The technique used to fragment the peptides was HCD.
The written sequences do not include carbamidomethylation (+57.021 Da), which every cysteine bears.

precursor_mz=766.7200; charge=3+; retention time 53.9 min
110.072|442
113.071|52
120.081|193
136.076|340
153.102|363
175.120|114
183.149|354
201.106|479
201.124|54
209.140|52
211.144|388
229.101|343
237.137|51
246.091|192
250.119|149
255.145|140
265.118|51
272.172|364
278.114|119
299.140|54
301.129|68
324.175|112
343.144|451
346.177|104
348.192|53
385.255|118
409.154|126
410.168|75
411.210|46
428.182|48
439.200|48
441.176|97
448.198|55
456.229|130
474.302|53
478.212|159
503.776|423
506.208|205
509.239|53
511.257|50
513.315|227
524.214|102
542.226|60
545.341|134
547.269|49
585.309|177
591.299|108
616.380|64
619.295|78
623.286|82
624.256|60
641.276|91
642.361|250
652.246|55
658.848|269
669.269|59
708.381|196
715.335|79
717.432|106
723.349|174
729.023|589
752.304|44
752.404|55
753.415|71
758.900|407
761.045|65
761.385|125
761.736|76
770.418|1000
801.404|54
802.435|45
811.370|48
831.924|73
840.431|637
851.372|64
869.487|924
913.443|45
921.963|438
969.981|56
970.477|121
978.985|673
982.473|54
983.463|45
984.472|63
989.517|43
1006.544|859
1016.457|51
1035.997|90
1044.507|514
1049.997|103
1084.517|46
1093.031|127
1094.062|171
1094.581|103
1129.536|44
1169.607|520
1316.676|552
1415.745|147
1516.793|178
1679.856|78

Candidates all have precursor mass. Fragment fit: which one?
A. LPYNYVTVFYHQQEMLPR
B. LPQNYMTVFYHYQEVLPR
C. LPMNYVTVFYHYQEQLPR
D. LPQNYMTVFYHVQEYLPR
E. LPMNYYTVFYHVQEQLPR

Answer: E
b and y ions that find a matching peak: 6 for A, 6 for B, 15 for C, 6 for D and 29 for E.

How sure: secure, 99%
Fragment matches:
imm(H): 110.07
imm(F): 120.08
imm(Y): 136.08
y1: 175.12
a2: 183.15
int(PM-CO): 201.11
int(TV): 201.12
int(HV-CO): 209.14
b2: 211.14
int(PM): 229.10
int(HV): 237.14
int(MN): 246.09
int(NY-CO): 250.12
y2-NH3: 255.15
int(YT): 265.12
y2: 272.17
int(NY): 278.11
int(YH): 301.13
b3-H2O: 324.18
int(PMN): 343.14
int(TVF): 348.19
y3: 385.26
int(MNY): 409.15
int(YYT-H2O): 410.17
int(YYT): 428.18
b4-NH3: 439.20
int(NYY): 441.18
int(FYH): 448.20
b4: 456.23
y8++: 503.78
int(PMNY): 506.21
int(YTVF): 511.26
y4: 513.32
int(NYYT): 542.23
int(VFYH): 547.27
y9++: 585.31
a5: 591.30
b5: 619.30
y5: 642.36
y10++: 658.85
int(PMNYY): 669.27
y11++: 708.38
b11++: 715.34
y17+++: 729.02
y6-H2O: 752.40
y12++: 758.90
p-NH3+++: 761.05
p-NH3+++ 13C: 761.39
y6: 770.42
y13-NH3++: 831.92
y13++: 840.43
y7: 869.49
y14-NH3++: 913.44
y14++: 921.96
y15-H2O++: 969.98
y15-NH3++: 970.48
y15++: 978.99
b8: 982.47
y8-NH3: 989.52
y8: 1006.54
y16-NH3++: 1036.00
y16++: 1044.51
y17-NH3++: 1084.52
y17++: 1093.03
b9: 1129.54
y9: 1169.61
y10: 1316.68
y11: 1415.75
y12: 1516.79
y13: 1679.86